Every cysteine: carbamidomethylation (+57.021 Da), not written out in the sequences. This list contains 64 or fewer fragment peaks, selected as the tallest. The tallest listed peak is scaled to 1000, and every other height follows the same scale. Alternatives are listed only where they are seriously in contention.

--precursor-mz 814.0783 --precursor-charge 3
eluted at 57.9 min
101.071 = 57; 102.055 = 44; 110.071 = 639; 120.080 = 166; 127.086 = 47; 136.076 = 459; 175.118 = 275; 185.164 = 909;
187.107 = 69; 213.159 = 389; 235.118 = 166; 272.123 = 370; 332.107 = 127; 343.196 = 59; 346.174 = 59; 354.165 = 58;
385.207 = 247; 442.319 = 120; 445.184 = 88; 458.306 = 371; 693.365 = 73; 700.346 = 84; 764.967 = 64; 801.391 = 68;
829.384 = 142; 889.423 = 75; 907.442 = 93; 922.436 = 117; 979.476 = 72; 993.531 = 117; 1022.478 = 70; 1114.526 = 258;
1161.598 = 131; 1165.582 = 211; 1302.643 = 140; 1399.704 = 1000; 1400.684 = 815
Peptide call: IVGDVLGSYHPHGDASVYDALVR
Certainty: 90%
Lower-ranked matches: -
Elemental formula: C109H166N30O34; Calculated monoisotopic mass: 2439.2183 Da; Mass error: -2.1 ppm; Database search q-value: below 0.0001; Observed mass: 2439.213 Da; Order not fixed by the main ion series: I1-V2, G3-D4, V5-L6, G7-H10, G13-D14, A15-D19, A20-V22
Peak labels: y13 = 1399.704, a2 = 185.164, imm(H) = 110.071, imm(Y) = 136.076, b2 = 213.159, y4 = 458.306, internal VGD = 272.123, y1 = 175.118, y21^2 = 1114.526, b4 = 385.207, y11 = 1165.582, internal HP = 235.118, y12 = 1302.643, y17^2 = 922.436, y9 = 993.531, internal GSYH = 445.184, y13^2 = 700.346, internal SV = 187.107

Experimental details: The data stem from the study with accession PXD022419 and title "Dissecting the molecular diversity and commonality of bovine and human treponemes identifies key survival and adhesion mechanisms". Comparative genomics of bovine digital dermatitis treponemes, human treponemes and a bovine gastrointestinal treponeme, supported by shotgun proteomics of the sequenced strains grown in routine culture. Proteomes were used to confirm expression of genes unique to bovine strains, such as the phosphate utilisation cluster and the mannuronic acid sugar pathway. Recorded for this sample: material: cell pellet. Digestion: trypsin. Recorded on Q Exactive.